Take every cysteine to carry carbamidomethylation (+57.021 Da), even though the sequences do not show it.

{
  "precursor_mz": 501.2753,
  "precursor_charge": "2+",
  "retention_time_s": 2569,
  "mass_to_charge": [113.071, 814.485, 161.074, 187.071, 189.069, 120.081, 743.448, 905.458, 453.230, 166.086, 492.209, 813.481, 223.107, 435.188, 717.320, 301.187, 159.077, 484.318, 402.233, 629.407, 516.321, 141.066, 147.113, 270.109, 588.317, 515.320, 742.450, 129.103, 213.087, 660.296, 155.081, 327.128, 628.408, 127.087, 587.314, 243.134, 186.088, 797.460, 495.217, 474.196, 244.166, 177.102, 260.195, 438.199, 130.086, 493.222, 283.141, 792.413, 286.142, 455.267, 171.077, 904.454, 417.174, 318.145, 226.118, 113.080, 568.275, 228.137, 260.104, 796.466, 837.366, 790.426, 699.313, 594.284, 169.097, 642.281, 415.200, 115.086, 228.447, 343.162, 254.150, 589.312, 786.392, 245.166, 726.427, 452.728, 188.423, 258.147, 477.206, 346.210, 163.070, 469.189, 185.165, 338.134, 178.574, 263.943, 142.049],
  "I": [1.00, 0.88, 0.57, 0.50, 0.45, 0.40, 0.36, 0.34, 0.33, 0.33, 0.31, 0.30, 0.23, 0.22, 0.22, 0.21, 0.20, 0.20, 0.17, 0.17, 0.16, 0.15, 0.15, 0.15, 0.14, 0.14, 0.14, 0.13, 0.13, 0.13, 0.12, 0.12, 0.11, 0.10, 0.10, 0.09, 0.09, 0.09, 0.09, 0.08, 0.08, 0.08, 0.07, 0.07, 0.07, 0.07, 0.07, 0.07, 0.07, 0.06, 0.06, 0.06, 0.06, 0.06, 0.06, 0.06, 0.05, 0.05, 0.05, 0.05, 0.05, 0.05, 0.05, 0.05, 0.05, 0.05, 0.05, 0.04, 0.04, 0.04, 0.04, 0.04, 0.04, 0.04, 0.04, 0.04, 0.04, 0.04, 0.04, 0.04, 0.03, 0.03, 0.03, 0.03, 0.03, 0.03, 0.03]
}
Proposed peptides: {"GMANLLTGPK": "99%"}
Modified residues: none
Chemical formula: C43H76N12O13S
Intensity explained: 22%
Bond coverage: 8 of 9
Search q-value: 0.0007
Precursor neutral mass: 1000.536 Da
Order taken from the database: G1-M2
Fragment annotation:
- 161.07: a2
- 189.07: b2
- 813.48: y8
- 301.19: y3
- 402.23: y4
- 147.11: y1
- 515.32: y5
- 742.45: y7
- 129.10: y1-H2O
- 628.41: y6
- 244.17: y2
- 130.09: y1-NH3
- 260.10: b3
- 796.47: y8-NH3

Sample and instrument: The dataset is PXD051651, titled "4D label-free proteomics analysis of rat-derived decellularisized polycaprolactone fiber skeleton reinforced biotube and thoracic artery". The biological source of the sample is Rattus norvegicus. The sample: material: decellularized polycaprolactone fiber reinforced biotube. enzyme=trypsin. The instrument in this experiment was Orbitrap Fusion; ions were fragmented by HCD.